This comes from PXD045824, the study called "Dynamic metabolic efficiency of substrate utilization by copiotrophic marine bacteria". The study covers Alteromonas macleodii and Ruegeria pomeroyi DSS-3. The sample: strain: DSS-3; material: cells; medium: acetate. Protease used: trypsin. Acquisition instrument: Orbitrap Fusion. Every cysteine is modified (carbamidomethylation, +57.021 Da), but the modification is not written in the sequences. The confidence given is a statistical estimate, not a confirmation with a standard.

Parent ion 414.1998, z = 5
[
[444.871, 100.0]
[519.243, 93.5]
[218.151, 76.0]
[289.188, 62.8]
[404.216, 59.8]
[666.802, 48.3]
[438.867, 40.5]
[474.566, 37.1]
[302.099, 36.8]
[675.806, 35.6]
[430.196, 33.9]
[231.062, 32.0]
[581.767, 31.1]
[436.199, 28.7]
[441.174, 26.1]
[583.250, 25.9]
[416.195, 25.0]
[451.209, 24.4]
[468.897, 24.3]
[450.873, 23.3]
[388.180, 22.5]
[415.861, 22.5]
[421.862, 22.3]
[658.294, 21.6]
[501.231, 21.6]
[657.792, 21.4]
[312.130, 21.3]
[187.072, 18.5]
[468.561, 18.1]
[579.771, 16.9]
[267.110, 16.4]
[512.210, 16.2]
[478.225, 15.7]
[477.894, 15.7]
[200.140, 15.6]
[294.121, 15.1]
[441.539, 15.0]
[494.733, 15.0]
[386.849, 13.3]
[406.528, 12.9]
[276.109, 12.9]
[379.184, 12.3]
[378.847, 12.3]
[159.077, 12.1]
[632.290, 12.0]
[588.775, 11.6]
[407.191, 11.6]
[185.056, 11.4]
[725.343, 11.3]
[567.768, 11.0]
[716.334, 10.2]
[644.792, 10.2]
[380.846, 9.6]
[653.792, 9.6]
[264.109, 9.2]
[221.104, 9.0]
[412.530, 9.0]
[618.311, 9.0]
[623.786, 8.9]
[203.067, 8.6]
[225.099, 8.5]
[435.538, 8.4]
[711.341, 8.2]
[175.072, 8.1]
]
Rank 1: SSHEAAKGQEHTSVVDDAAK - confident, 99%
Modified residues: none | Molecular formula: C84H135N27O34 | Theoretical neutral mass: 2065.9665 Da | Precursor error: -1.9 ppm | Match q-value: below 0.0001 | From protein: ATP synthase epsilon chain (atpC, Q5LNP2) | Location: 103-122 | Protein's organism: Ruegeria pomeroyi | Measured neutral mass: 2065.963 Da | Residues whose order the peaks leave open: G8-H11, A19-K20
What each peak is: y2 +AK (218.151) | y3 +A (289.188) | y4 +D (404.216) | y5 +D (519.243) | y6 +V (618.311) | b2 +SS (175.072) | b3 +H (312.130) | b4 +E (441.174) | b5 +A (512.210) | b6 +A (583.250) | b7 +K (711.341) | b11²⁺ (581.767) | b11³⁺ (388.180) | b12²⁺ +T (632.290) | b12³⁺ (421.862) | b13²⁺ +S (675.806) | b13³⁺ (450.873) | b14²⁺ +V (725.343) | y2-H2O (200.140) | y5-H2O (501.231) | b3-H2O (294.121) | b13-H2O²⁺ (666.802) | b14-H2O²⁺ (716.334) | internal DA-CO (159.077) | internal DA (187.072) | internal DD-CO (203.067) | internal SH (225.099) | internal DD (231.062) | internal HE (267.110) | internal DDA (302.099) | b13³⁺ isotope (451.209)